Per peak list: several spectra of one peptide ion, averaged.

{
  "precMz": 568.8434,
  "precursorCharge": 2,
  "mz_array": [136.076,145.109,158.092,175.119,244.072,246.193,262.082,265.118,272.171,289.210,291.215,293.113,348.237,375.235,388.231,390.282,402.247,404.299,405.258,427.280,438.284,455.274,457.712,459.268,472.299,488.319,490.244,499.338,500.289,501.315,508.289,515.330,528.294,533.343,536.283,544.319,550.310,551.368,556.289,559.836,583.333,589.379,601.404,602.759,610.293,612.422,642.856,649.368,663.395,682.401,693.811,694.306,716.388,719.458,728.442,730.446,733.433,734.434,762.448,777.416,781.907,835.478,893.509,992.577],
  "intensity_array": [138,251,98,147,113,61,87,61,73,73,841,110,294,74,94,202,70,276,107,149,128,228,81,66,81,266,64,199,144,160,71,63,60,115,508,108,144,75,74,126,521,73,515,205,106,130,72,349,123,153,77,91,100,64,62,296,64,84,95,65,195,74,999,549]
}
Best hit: [iTRAQ4plex]-VYEIILSR, 99%
Modified residues: an iTRAQ 4-plex tag on the N-terminus
Chemical formula: C50[13C]3H89N12[15N]O14
Monoisotopic mass: 1135.6723 Da
Bonds covered: 6 of 7
Residues the ladder does not order: L6-S7
Peak identities:
| m/z | ion |
|---|---|
| 136.076 | imm Y |
| 145.109 | cleaved tag |
| 158.092 | y1-NH3 |
| 175.119 | y1 |
| 375.235 | y3 |
| 488.319 | y4 |
| 508.289 | a3 |
| 536.283 | b3 |
| 559.836 | p-H2O++ |
| 601.404 | y5 |
| 649.368 | b4 |
| 730.446 | y6 |
| 762.448 | b5 |
| 893.509 | y7 |

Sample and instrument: Organism: Plasmodium falciparum. Fragmentation was carried out by HCD.